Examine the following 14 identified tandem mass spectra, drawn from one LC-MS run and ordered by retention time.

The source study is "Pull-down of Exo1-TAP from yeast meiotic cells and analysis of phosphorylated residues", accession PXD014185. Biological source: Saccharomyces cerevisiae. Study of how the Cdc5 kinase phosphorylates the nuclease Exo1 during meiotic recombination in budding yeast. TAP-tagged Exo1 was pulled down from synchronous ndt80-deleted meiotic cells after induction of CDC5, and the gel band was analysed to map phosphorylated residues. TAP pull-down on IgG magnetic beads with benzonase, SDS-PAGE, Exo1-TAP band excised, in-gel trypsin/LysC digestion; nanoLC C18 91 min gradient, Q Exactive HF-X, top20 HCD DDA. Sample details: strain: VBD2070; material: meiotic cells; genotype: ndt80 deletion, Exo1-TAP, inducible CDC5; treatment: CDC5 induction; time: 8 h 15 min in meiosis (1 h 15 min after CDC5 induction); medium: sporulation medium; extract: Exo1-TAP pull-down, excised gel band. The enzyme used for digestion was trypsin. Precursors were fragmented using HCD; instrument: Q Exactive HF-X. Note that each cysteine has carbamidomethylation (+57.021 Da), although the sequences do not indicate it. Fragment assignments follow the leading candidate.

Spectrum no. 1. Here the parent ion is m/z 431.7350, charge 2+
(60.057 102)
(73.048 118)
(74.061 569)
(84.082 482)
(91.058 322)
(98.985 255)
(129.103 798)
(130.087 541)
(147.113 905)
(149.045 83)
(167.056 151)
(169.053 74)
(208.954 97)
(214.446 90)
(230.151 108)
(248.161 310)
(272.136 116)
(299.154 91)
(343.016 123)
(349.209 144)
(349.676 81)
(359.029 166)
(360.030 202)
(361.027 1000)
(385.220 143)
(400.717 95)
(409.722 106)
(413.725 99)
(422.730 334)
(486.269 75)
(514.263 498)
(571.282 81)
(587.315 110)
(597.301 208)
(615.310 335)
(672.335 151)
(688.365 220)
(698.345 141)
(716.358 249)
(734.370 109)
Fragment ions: Imm-T 74.06, Imm-K-NH3 84.08, y(1)-H2O 129.10, y(1)-NH3 130.09, y(1) 147.11, y(2)-H2O 230.15, y(2) 248.16, b(2) 272.14, b(5)-H2O²⁺ 299.15, y(3) 349.21, b(6)-H2O²⁺ 349.68, b(3) 385.22, prec-H2O²⁺ 422.73, a(4) 486.27, b(4) 514.26, a(5) 587.32, b(5)-H2O 597.30, b(5) 615.31, a(6) 688.37, b(6)-H2O 698.35, b(6) 716.36
Proposed sequence: RDIETTK
Confidence in the match: very high

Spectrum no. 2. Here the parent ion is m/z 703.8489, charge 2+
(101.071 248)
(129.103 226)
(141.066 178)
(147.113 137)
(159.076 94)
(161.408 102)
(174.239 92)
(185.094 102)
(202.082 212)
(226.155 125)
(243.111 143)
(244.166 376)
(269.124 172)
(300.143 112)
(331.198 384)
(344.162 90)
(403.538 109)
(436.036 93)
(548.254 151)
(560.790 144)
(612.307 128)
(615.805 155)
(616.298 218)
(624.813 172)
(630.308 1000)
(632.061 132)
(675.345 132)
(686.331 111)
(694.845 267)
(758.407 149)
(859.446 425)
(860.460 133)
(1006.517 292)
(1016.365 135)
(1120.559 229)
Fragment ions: Imm-Q 101.07, y(1)-H2O 129.10, b(2)-H2O 141.07, y(1) 147.11, b(2) 159.08, internal-PS 185.09, y(2)-H2O 226.16, internal-QN 243.11, y(2) 244.17, b(3)-H2O 269.12, y(3) 331.20, b(5) 548.25, y(10)²⁺ 560.79, y(6)-H2O 612.31, y(11)-H2O²⁺ 615.81, y(11)-NH3²⁺ 616.30, y(11)²⁺ 624.81, y(6) 630.31, y(12)²⁺ 675.35, prec-H2O²⁺ 694.85, y(7) 758.41, y(8) 859.45, y(9) 1006.52, y(10) 1120.56
Proposed sequence: GTQNFTKPSDSPK
Confidence in the match: very high

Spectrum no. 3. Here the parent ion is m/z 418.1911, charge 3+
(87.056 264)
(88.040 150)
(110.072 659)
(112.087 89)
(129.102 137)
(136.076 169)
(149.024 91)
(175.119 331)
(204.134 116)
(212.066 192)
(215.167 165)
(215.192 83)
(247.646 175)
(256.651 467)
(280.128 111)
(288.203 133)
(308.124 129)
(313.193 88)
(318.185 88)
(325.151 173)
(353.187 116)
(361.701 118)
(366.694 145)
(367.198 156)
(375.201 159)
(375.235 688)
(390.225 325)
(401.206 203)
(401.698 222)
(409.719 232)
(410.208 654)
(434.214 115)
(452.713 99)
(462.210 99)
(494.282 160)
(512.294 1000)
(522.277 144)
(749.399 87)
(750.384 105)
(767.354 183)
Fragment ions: a(1) 87.06, Imm-H 110.07, y(1)-H2O 129.10, Imm-Y 136.08, y(2) 204.13, y(3) 367.20, y(8)²⁺ 452.71, y(7) 767.35
Proposed sequence: NSFHPSSEYGK
Confidence in the match: high

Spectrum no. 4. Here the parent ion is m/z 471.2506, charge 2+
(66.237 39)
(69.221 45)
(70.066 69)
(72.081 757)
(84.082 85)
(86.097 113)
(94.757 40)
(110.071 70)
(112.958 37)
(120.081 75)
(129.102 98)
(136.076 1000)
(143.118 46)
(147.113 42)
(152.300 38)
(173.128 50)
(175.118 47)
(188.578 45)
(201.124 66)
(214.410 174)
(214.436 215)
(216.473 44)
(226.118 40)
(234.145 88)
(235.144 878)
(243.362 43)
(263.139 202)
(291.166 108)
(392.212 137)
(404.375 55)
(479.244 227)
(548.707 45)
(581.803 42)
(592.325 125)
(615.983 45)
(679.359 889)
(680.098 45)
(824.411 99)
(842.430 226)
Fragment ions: Imm-V 72.08, Imm-K-NH3 84.08, Imm-L/I 86.10, y(1)-H2O 129.10, Imm-Y 136.08, y(1) 147.11, internal-SL-CO 173.13, internal-SL 201.12, y(2) 234.15, a(2) 235.14, b(2) 263.14, y(3) 291.17, y(4) 392.21, y(5) 479.24, y(6) 592.33, y(7) 679.36, y(8)-H2O 824.41, y(8) 842.43
Proposed sequence: VYSLSTGSK
Confidence in the match: very high

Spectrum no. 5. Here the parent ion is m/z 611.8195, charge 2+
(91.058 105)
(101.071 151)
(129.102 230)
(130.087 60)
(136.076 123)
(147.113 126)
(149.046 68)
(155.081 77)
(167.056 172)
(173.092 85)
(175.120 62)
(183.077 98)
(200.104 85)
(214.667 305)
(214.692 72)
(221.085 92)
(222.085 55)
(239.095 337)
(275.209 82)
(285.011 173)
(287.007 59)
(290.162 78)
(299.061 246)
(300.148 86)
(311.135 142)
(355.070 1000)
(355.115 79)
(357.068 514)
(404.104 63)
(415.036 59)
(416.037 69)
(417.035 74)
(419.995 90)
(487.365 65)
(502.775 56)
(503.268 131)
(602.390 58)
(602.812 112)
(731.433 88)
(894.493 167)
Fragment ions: Imm-Q 101.07, y(1)-H2O 129.10, y(1)-NH3 130.09, Imm-Y 136.08, y(1) 147.11, a(2) 173.09, b(2)-H2O 183.08, y(2) 275.21, b(3)-H2O 311.14, y(4) 487.37, y(8)-H2O²⁺ 502.78, y(8)-NH3²⁺ 503.27, y(5) 602.39, prec-H2O²⁺ 602.81, y(6) 731.43, y(7) 894.49
Proposed sequence: EAQYEDLVKK
Confidence in the match: very high

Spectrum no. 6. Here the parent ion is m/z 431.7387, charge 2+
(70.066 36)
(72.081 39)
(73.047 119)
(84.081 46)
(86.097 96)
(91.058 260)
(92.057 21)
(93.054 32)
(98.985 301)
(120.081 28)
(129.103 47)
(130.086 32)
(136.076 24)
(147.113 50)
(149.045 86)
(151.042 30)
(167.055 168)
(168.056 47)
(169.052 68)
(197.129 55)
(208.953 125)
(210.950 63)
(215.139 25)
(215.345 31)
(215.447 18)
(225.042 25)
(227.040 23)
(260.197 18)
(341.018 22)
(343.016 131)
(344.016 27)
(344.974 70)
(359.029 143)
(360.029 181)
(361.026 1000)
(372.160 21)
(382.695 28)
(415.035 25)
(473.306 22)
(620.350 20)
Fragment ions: Imm-V 72.08, Imm-K-NH3 84.08, Imm-L/I 86.10, y(1)-H2O 129.10, y(1)-NH3 130.09, y(1) 147.11, a(2) 215.14, y(2) 260.20, b(3)-H2O 372.16, y(4) 473.31, y(5) 620.35
Proposed sequence: EIM[+15.9949]NVLK
Confidence in the match: high

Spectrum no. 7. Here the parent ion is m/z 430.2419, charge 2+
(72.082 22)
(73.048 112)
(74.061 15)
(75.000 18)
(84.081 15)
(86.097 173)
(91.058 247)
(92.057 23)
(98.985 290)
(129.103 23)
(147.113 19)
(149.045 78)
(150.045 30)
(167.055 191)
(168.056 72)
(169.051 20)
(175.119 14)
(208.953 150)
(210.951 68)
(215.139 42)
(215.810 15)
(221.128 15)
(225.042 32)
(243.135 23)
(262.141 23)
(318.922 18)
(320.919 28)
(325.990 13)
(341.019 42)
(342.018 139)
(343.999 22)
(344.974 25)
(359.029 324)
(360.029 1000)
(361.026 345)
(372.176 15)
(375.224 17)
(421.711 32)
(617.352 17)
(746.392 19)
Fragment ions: Imm-K-NH3 84.08, Imm-L/I 86.10, y(1)-H2O 129.10, y(1) 147.11, a(2) 215.14, b(2) 243.14, y(2) 262.14, b(3) 372.18, y(3) 375.22, y(5) 617.35, y(6) 746.39
Proposed sequence: IEEIIDK
Confidence in the match: high

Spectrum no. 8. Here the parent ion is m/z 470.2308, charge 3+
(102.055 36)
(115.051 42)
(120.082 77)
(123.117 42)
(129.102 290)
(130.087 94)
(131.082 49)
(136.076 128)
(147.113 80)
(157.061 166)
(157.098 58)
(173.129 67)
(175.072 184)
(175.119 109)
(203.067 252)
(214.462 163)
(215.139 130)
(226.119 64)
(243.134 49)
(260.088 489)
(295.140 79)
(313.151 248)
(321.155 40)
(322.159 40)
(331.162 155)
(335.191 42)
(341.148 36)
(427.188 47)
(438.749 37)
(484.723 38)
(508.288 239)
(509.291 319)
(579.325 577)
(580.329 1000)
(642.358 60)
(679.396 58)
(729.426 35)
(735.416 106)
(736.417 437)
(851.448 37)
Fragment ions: Imm-E 102.06, y(1)-H2O 129.10, y(1)-NH3 130.09, Imm-Y 136.08, y(1) 147.11, a(2) 215.14, b(2) 243.13, y(3) 335.19, y(6) 642.36
Proposed sequence: LEYDM[+15.9949]VGHITSK
Confidence in the match: high

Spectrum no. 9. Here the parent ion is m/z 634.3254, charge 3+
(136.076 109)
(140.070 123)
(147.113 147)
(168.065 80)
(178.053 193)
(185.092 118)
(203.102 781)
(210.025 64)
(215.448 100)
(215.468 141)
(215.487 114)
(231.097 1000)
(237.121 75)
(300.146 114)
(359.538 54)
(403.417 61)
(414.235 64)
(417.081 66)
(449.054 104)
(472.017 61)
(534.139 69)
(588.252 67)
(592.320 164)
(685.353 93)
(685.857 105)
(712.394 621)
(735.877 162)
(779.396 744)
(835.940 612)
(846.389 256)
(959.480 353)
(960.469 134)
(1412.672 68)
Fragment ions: y(1) 147.11, internal-PS 185.09, a(2) 203.10, b(2) 231.10, y(4)-NH3 414.24, y(11)²⁺ 592.32, y(13)²⁺ 685.35, y(13)²⁺ isotope 685.86, y(7) 712.39, y(14)²⁺ 735.88, y(15)²⁺ 779.40, y(16)²⁺ 835.94
Proposed sequence: TEISTADSLRDPPSNGLK
Confidence in the match: high

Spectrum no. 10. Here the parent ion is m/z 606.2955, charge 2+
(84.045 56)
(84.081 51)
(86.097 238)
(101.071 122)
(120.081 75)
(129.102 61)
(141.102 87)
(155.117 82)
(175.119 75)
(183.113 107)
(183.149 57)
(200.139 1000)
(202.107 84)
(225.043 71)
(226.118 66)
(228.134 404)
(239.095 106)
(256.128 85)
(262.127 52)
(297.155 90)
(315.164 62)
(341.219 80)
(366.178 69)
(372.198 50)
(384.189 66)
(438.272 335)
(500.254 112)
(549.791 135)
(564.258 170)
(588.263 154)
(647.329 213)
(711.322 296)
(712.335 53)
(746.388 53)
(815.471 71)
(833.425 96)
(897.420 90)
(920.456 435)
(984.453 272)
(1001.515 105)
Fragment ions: Imm-L/I 86.10, Imm-F 120.08, y(1) 175.12, a(2) 200.14, b(2) 228.13, b(3)-H2O 297.16, b(3) 315.16, y(4)-CH4SO 372.20, b(4)-H2O 384.19, y(6)-CH4SO 500.25, y(6) 564.26, y(7)-CH4SO 647.33, y(7) 711.32, y(8)-CH4SO 746.39, b(9) 833.43, y(9) 897.42, y(10)-CH4SO 920.46, y(10) 984.45
Proposed sequence: NISSVFGAGGM[+15.9949]R
Confidence in the match: very high

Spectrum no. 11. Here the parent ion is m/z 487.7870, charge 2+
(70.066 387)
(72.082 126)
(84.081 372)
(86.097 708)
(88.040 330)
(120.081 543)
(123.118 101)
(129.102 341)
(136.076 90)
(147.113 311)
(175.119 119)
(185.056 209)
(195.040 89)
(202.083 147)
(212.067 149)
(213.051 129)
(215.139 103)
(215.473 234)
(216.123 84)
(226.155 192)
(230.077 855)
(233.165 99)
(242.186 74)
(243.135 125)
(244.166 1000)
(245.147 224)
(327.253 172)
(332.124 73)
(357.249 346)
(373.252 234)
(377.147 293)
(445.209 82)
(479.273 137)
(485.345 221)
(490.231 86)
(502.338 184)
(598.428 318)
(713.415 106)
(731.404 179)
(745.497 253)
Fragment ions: Imm-P 70.07, Imm-K-NH3 84.08, Imm-L/I 86.10, a(1) 88.04, Imm-F 120.08, y(1)-H2O 129.10, y(1) 147.11, a(2) 202.08, b(2)-H2O 212.07, b(2)-NH3 213.05, y(2)-H2O 226.16, b(2) 230.08, internal-IK 242.19, y(2) 244.17, y(3) 357.25, y(6)²⁺ 373.25, b(3) 377.15, prec-NH3²⁺ 479.27, y(4) 485.35, b(4) 490.23, internal-FIKL 502.34, y(5) 598.43, b(6) 731.40, y(6) 745.50
Proposed sequence: DNFIKLPK
Confidence in the match: very high

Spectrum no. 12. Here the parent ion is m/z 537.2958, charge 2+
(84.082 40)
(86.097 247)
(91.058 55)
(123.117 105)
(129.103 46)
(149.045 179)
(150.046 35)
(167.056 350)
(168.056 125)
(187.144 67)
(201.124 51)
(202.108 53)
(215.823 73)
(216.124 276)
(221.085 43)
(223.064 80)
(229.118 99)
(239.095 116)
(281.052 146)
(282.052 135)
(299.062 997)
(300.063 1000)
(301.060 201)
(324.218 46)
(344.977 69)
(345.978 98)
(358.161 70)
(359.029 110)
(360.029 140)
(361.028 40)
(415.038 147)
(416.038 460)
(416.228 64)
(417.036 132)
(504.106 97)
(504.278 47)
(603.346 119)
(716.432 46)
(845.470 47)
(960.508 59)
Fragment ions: Imm-L/I 86.10, a(2) 201.12, b(2) 229.12, b(3) 358.16, y(4) 504.28, y(5) 603.35, y(6) 716.43, y(7) 845.47, y(8) 960.51
Proposed sequence: IDEIVEISR
Confidence in the match: high

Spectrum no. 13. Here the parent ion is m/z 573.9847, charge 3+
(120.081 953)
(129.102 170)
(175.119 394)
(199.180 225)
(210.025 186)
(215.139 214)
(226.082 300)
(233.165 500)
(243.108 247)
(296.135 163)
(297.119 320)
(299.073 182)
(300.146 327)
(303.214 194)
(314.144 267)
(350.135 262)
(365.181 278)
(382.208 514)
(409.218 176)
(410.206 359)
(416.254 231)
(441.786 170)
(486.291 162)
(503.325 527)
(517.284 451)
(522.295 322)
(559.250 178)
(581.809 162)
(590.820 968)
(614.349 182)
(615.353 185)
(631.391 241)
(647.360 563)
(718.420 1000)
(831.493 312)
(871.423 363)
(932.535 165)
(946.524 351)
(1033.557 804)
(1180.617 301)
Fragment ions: Imm-F 120.08, y(1) 175.12, b(2)-NH3 226.08, b(2) 243.11, b(3)-H2O 296.14, b(3)-NH3 297.12, y(2) 303.21, b(3) 314.14, internal-FSD 350.14, b(4)-H2O 409.22, b(4)-NH3 410.21, y(7)²⁺ 416.25, y(4) 503.33, y(9)²⁺ 517.28, b(5)-H2O 522.30, y(10)-H2O²⁺ 581.81, y(10)²⁺ 590.82, y(5) 631.39, y(11)²⁺ 647.36, y(6) 718.42, y(7) 831.49, b(8)-H2O 871.42, y(8) 946.52, y(9) 1033.56, y(10) 1180.62
Proposed sequence: QNAIIFSDLSQSIKR
Confidence in the match: very high

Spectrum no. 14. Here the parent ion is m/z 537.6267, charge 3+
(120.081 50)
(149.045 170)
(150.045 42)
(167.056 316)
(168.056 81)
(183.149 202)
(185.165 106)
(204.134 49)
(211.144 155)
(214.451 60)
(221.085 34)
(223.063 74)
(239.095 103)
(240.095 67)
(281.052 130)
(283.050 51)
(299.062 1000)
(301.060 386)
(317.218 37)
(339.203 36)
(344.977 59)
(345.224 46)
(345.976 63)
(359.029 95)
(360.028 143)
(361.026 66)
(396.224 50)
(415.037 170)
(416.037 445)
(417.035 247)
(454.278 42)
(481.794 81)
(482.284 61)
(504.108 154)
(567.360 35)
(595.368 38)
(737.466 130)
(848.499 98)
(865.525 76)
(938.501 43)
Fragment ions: Imm-F 120.08, a(2) 185.17, y(6)-NH3²⁺ 339.20, y(3) 345.22, y(7)-H2O²⁺ 396.22, y(4) 482.28, y(5) 595.37, y(8) 938.50
Proposed sequence: LVQNAFEDVIHGIR
Confidence in the match: high